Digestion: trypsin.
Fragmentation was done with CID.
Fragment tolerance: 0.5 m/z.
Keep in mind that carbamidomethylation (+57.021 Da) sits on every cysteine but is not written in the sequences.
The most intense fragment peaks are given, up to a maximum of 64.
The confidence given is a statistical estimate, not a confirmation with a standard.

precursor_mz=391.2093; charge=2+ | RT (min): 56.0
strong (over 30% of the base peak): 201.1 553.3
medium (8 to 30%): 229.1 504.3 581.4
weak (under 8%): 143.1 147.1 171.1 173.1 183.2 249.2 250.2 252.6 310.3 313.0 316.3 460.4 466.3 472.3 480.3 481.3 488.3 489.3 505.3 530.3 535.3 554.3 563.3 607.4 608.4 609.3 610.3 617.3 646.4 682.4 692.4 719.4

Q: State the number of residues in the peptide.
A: 7 amino acid residues.

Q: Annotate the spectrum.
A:
- 466.3: y4
- 553.3: y5
- 229.1: b2
- 201.1: a2
- 607.4: a6
- 554.3: y5 iso1

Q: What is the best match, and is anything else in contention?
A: DISGVYK
Chance of being right: 0.85

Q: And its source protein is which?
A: Lipid/polyisoprenoid-binding YceI-like domain-containing protein (B9G79_06610, A0A1Z3N771, Bdellovibrio bacteriovorus), residues 111 to 117.

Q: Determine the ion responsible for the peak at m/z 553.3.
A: The annotation at m/z 553.3 is y5, which stands for the last 5 residues (SGVYK), charge 1+.

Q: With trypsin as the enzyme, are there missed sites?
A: Missed cleavages: none.